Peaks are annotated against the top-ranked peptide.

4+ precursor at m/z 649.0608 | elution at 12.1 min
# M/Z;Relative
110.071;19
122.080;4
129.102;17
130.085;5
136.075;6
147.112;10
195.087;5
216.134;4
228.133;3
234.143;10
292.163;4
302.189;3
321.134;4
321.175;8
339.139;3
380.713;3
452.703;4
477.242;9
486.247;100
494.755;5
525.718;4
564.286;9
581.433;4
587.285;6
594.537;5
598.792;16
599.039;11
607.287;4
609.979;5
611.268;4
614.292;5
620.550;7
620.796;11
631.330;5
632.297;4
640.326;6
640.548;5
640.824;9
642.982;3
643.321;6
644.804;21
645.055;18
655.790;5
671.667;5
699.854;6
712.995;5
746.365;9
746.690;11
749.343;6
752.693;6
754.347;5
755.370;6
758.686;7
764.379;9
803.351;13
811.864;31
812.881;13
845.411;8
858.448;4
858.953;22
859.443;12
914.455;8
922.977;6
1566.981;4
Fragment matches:
147.112 y1
234.143 y2
321.175 y3
486.247 y8^2
699.854 y12^2
845.411 y14^2
598.792 y20^4
339.139 b3
452.703 b8^2
754.347 b13^2
811.864 b14^2
129.102 y1-18
130.085 y1-17
216.134 y2-18
477.242 y8-18^2
755.370 y13-17^2
525.718 b9-17^2
803.351 b14-17^2
644.804 precursor-17^4
195.087 int GH
110.071 Imm-H
136.075 Imm-Y
599.039 y20^4 iso1
645.055 precursor-17^4 iso1
Putative peptide: NSHQN[Deamidated]KGHYQNVVDVREEHSSK (55%) / NSHQ[Deamidated]NKGHYQNVVDVREEHSSK (25%) / N[Deamidated]SHQNKGHYQNVVDVREEHSSK (5%)
Positional isomers that this scan does not fully resolve.
Source protein: Semenogelin-2 (SEMG2, Q02383); Protein's organism: Homo sapiens; Observed mass: 2592.214 Da

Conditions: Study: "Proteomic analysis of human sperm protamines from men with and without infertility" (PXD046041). The sample is from Homo sapiens. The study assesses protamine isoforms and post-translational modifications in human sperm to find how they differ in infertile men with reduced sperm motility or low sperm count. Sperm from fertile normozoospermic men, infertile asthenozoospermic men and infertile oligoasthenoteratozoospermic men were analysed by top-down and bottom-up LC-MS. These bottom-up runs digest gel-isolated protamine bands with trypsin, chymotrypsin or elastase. Digestion of the proteins employed trypsin. Run on Orbitrap Fusion Lumos.